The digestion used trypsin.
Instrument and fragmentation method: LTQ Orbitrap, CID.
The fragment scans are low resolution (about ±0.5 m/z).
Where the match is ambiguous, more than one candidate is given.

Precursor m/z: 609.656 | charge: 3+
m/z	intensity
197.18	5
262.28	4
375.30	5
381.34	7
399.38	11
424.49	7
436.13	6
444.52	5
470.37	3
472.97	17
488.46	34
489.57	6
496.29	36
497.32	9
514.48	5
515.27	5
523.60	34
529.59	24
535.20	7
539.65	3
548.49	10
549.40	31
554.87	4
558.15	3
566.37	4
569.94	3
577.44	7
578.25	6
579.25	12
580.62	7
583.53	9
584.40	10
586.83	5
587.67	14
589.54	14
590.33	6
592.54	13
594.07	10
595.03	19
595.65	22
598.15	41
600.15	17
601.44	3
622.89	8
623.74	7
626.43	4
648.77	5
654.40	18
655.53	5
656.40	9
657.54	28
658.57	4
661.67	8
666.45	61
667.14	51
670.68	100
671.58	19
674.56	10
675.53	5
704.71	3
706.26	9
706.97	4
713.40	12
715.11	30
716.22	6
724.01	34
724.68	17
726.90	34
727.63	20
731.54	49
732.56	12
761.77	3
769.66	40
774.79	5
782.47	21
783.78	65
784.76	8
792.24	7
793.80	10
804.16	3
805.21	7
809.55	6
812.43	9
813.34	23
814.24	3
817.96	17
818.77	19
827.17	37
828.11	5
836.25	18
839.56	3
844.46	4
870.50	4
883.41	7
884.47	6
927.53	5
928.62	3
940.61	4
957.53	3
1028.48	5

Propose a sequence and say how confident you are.
* [Gln->pyro-Glu]-QIRDSAQTGRGGELLSR 0.99

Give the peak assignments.
b13 2+ (670.68), b15 2+ (783.78), y13 2+ (666.45), y7 (731.54), b16 2+ (827.17), b4 (496.29), y14 2+ (724.01), b14 2+ (726.90), y10 2+ (523.60), y4 (488.46), y14-H2O 2+ (715.11), y6-NH3 or y13-H2O 2+ (657.54), b7 (782.47), b6 (654.40), y9 2+ (472.97), y11 2+ (587.67), y7-H2O (713.40), y7 iso1 (732.56), y6 (674.56), b5 (583.53), y6-H2O (656.40), b4 iso1 (497.32), y12 2+ (622.89), b3 (381.34), b8 (883.41), b11 2+ (577.44), y4 iso1 (489.57), y3 (375.30), b6 iso1 (655.53), y6 iso1 (675.53), a2 (197.18), b5-NH3 (566.37), y2 (262.28), b9 (940.61)

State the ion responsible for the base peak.
Ion b13 2+ is the peak at m/z 670.68: the first 13 residues (QIRDSAQTGRGGE), charge 2+.

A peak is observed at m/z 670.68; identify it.
The signal at m/z 670.68 is annotated b13 2+: the first 13 residues (QIRDSAQTGRGGE), charge 2+.

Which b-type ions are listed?
b3, b4, b5, b6, b7, b8, b9, b11, b13, b14, b15 and b16.